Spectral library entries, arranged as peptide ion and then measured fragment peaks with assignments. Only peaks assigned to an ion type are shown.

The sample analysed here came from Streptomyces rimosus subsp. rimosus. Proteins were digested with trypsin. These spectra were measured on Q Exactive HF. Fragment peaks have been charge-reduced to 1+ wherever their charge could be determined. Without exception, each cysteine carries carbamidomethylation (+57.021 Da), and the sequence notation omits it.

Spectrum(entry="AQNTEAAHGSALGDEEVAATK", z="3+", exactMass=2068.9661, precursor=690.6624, peaks=[
    (147.1129, 22.5, "y1"),
    (183.0769, 65.5, "b2-NH3"),
    (188.1026, 6.0, "int(NT-CO)"),
    (200.1033, 81.1, "b2"),
    (201.1042, 6.8, "b2 isotope"),
    (209.1034, 6.0, "int(AH)"),
    (216.0990, 20.5, "int(NT)"),
    (230.1479, 6.1, "y2-H2O"),
    (245.0753, 6.3, "int(DE)"),
    (248.1608, 38.6, "y2"),
    (284.1226, 6.5, "int(TEA-H2O)"),
    (297.1187, 8.6, "b3-NH3"),
    (302.1326, 13.6, "int(TEA)"),
    (314.1438, 6.0, "b3"),
    (319.1986, 22.3, "y3"),
    (390.2357, 41.6, "y4"),
    (475.2079, 6.3, "b10-H2O^2"),
    (489.3043, 16.9, "y5"),
    (596.2756, 7.5, "b13-NH3^2"),
    (618.3449, 12.3, "y6"),
    (747.3825, 13.1, "y7"),
    (862.4139, 15.2, "y8"),
    (878.9217, 15.1, "y18^2"),
    (919.4377, 69.5, "y9"),
    (967.4243, 10.4, "b10"),
    (1032.5261, 17.5, "y10"),
    (1038.4487, 10.8, "b11"),
    (1103.5476, 11.8, "y11"),
    (1190.5787, 15.4, "y12"),
    (1247.6116, 66.8, "y13"),
    (1384.6718, 73.9, "y14"),
    (1526.7405, 17.6, "y16"),
    (1852.8575, 70.7, "y19-H2O"),
    (1870.8812, 100.0, "y19"),
    (1981.9071, 15.7, "y20-NH3")
])
Estimated confidence: 99%

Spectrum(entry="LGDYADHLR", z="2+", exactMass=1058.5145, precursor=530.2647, peaks=[
    (86.0973, 100.0, "L/I immonium"),
    (110.0718, 5.7, "H immonium"),
    (112.0876, 1.5, "R-NH3 immonium"),
    (136.0760, 18.4, "Y immonium"),
    (143.1183, 6.2, "a2"),
    (158.0926, 1.7, "y1-NH3"),
    (171.1131, 10.7, "b2"),
    (173.0563, 1.1, "int(GD)"),
    (175.1194, 17.2, "y1"),
    (251.1032, 8.3, "int(DY-CO)"),
    (271.1771, 1.8, "y2-NH3"),
    (279.0980, 1.9, "int(DY)"),
    (286.1402, 16.6, "b3"),
    (288.2037, 5.5, "y2"),
    (324.1327, 1.2, "int(ADH)"),
    (336.1198, 3.0, "int(GDY)"),
    (350.1361, 1.1, "int(DYA)"),
    (408.2367, 2.3, "y3-NH3"),
    (425.2625, 28.2, "y3"),
    (523.2667, 1.3, "y4-NH3"),
    (540.2904, 14.7, "y4"),
    (594.3049, 1.2, "y5-NH3"),
    (611.3273, 29.3, "y5"),
    (744.3351, 1.0, "a7"),
    (757.3654, 1.2, "y6-NH3"),
    (772.3265, 1.8, "b7"),
    (774.3903, 30.7, "y6"),
    (872.3984, 1.7, "y7-NH3"),
    (889.4177, 17.2, "y7"),
    (928.4258, 3.6, "y8-H2O"),
    (929.4152, 2.5, "y8-NH3"),
    (946.4395, 40.0, "y8")
])
Estimated confidence: 99%

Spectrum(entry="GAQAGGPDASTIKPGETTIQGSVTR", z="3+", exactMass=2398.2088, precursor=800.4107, peaks=[
    (175.1193, 9.5, "y1"),
    (229.1292, 3.3, "a3"),
    (257.1245, 24.9, "b3"),
    (328.1626, 7.2, "b4"),
    (519.2896, 6.5, "y5"),
    (623.3261, 3.3, "y12^2"),
    (647.3480, 10.6, "y6"),
    (760.4283, 3.4, "y7"),
    (873.4791, 8.3, "y17^2"),
    (962.5293, 7.1, "y9"),
    (1127.5616, 3.9, "y23-NH3^2"),
    (1148.5909, 4.1, "y11"),
    (1245.6450, 100.0, "y12"),
    (1373.7410, 42.4, "y13"),
    (1486.8230, 5.1, "y14"),
    (1674.9037, 8.4, "y16"),
    (1958.0217, 27.7, "y19"),
    (2015.0381, 27.8, "y20"),
    (2054.0630, 3.7, "y21-H2O"),
    (2072.0645, 67.0, "y21"),
    (2143.1013, 45.9, "y22"),
    (2253.1306, 6.5, "y23-H2O")
])
Estimated confidence: 99%